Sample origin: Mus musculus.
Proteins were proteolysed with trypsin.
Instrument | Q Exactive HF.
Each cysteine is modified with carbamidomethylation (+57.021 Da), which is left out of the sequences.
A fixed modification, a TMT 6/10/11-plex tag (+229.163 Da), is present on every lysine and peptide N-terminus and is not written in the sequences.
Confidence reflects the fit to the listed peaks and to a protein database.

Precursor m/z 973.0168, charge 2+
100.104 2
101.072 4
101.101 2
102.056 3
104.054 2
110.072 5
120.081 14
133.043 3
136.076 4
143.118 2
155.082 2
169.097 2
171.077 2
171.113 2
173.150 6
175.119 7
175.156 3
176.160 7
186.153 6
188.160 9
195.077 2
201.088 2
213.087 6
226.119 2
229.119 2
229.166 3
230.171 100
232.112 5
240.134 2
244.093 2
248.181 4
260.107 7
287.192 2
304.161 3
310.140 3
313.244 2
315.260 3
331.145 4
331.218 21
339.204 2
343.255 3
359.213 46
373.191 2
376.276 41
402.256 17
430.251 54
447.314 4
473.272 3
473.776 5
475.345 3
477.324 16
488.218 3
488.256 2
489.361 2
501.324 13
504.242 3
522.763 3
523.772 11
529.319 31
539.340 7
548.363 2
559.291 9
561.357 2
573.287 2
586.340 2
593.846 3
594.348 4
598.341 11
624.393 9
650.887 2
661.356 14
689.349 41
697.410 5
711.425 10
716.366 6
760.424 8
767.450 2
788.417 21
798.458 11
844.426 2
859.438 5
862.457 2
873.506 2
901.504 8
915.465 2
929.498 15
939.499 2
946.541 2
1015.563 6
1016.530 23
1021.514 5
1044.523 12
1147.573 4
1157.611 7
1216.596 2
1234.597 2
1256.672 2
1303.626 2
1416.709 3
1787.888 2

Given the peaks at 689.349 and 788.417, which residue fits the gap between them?
That is a gap of 99.068, so it matches valine (V) (residue mass 99.068).

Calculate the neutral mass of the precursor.
From (m/z − 1.00728) × 2 we get 1944.019 Da.

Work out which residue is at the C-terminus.
Lysine, written K.

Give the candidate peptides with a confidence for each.
EAVCVIDMSSFTK (prob. 99%)

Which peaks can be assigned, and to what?
immonium E at 102.056 | immonium M at 104.054 | immonium F at 120.081 | immonium C(cam) at 133.043 | internal AV-CO at 143.118 | internal AV at 171.113 | internal ID at 229.119 | whole tag at 230.171 | internal VC-CO at 232.112 | internal VC at 260.107 | internal AVC at 331.145 | a1+ at 331.218 | b1+ at 359.213 | internal CVI at 373.191 | y1+ at 376.276 | a2+ at 402.256 | b2+ at 430.251 | y2+ at 477.324 | internal CVID at 488.218 | a3+ at 501.324 | y7++ at 522.763 | b3+ at 529.319 | y3+ at 624.393 | a4+ at 661.356 | b4+ at 689.349 | y4+ at 711.425 | a5+ at 760.424 | b5+ at 788.417 | y5+ at 798.458 | a6+ at 873.506 | b6+ at 901.504 | y6+ at 929.498 | b7+ at 1016.530 | y7+ at 1044.523 | b8+ at 1147.573 | y8+ at 1157.611 | b9-H2O+ at 1216.596 | b9+ at 1234.597 | y9+ at 1256.672 | b10-H2O+ at 1303.626 | y10+ at 1416.709

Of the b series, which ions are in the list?
b1, b2, b3, b4, b5, b6, b7, b8 and b9.

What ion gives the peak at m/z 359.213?
Ion b1+ is the peak at m/z 359.213: the first residue (E), charge 1+.

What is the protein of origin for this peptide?
Pyruvate dehydrogenase phosphatase regulatory subunit, mitochondrial (Pdpr, Q7TSQ8), residues 518 to 530.

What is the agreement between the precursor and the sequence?
The error is +4.5 ppm relative to the theoretical m/z of 973.0124.